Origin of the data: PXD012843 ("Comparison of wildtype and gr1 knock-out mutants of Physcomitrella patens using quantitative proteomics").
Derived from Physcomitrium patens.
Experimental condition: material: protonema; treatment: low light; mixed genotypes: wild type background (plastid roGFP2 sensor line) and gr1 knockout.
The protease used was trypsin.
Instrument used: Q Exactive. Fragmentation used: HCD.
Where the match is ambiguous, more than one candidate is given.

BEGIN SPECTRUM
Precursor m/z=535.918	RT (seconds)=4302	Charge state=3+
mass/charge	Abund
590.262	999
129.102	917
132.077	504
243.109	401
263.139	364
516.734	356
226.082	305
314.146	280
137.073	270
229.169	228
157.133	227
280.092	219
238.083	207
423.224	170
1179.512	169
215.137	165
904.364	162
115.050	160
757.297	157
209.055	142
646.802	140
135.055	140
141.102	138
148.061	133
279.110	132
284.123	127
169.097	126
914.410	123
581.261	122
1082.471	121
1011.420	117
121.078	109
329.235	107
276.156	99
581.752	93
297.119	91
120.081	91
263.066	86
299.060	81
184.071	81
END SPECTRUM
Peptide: NQAIPADDKDDFKE
Probability: 0.99
Modifications: none
Explained intensity: 40%
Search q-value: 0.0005
Protein: Uncharacterized protein (LOC112282724, A0A2K1KIV2)
Order not fixed by the main ion series: N1-Q2, D7-D11
Peak identities: 148.061: y1, 276.156: y2, 423.224: y3, 1011.420: y8, 1082.471: y9, 1179.512: y10, 590.262: y10^2+, 646.802: y11^2+, 243.109: b2, 314.146: b3, 581.261: y10-18^2+, 581.752: y10-17^2+, 226.082: b2-17, 297.119: b3-17, 284.123: int(PAD), 120.081: Imm-F